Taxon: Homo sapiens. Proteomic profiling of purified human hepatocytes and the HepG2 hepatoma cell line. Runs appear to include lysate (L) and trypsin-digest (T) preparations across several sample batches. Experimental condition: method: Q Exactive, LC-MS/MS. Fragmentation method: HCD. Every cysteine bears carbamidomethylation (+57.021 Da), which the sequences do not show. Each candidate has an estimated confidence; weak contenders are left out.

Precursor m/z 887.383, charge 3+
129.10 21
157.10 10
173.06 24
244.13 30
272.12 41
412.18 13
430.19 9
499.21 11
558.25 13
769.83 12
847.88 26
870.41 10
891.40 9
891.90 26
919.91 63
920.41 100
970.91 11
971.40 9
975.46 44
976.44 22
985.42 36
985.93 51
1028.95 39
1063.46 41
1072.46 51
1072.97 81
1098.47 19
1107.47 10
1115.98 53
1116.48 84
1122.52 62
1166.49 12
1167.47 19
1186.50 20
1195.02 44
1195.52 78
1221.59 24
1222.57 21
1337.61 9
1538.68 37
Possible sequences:
1. N[Deamidated]GVGTSSSMGSGVSDDVFSSSRHESVS (confidence 0.99)
Explained intensity: 91%; Protein match: Desmoplakin (DSP, P15924); Residues: 2565-2591
Fragment ions:
- y18++ M+1, 920.41
- y22++ M+1, 1116.48
- y21++ M+1, 1072.97
- y24++ M+1, 1195.52
- y18++, 919.91
- y10, 1122.52
- y22++, 1115.98
- y21++, 1072.46
- y19++ M+1, 985.93
- y9, 975.46
- y24++, 1195.02
- b3, 272.12
- y21-H2O++, 1063.46
- y20++, 1028.95
- y14, 1538.68
- y19++, 985.42
- a3, 244.13
- y16++, 847.88
- b2, 173.06
- y11, 1221.59
- y19-H2O++, 976.44
- GV-CO internal, 129.10
- y24-NH3++, 1186.50
- b5-H2O, 412.18
- y5, 558.25
- y14++, 769.83
- y23++, 1166.49
- b6-H2O, 499.21
- y8-H2O, 870.41
- GV internal, 157.10
- y22-NH3++, 1107.47
- b5, 430.19
- y17++, 891.40